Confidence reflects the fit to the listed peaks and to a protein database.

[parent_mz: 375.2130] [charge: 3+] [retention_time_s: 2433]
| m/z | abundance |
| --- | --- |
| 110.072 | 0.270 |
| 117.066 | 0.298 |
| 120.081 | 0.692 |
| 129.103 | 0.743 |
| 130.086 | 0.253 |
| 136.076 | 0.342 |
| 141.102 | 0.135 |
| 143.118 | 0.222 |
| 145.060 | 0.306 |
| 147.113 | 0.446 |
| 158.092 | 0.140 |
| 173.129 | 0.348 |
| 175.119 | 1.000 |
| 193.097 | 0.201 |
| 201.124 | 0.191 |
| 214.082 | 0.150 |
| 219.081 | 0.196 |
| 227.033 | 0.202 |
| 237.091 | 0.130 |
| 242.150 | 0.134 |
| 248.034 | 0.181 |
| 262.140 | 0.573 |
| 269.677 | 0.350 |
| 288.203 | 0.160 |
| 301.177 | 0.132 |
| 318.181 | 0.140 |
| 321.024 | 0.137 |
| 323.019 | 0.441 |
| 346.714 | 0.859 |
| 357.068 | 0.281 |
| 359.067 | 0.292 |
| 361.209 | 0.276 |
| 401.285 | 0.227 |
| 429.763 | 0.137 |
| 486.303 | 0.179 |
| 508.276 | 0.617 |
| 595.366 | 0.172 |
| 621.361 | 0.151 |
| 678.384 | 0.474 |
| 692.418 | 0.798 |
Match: SGSSLPGHLLR
Reliability: 99%
Molecular formula: C48H82N16O15 | Precursor error: +2.3 ppm | Intensity explained: 36% | Backbone bonds with an ion: 7 of 10 | Protein's organism: Mus musculus | Order taken from the database: S1-G2, S3-L5
Matched peaks:
110.07: imm. H
117.07: a_2
145.06: b_2
158.09: y_1-NH3
175.12: y_1
214.08: b_3-H2O
269.68: y_4++
288.20: y_2
346.71: y_6++
401.29: y_3
595.37: y_5
692.42: y_6

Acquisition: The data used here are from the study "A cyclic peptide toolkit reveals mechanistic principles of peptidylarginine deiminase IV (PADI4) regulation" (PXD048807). The analysed material came from Mus musculus. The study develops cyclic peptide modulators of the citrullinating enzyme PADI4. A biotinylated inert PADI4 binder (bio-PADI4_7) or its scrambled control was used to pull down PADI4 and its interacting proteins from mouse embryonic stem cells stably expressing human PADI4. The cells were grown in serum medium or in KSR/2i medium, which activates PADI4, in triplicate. Sample conditions: strain: E14 mouse embryonic stem cells; material: cell lysate; genotype: stable expression of human PADI4; extract: cyclic peptide pull-down. The protease here was trypsin. The measurements used Q Exactive as the mass spectrometer and HCD for fragmentation.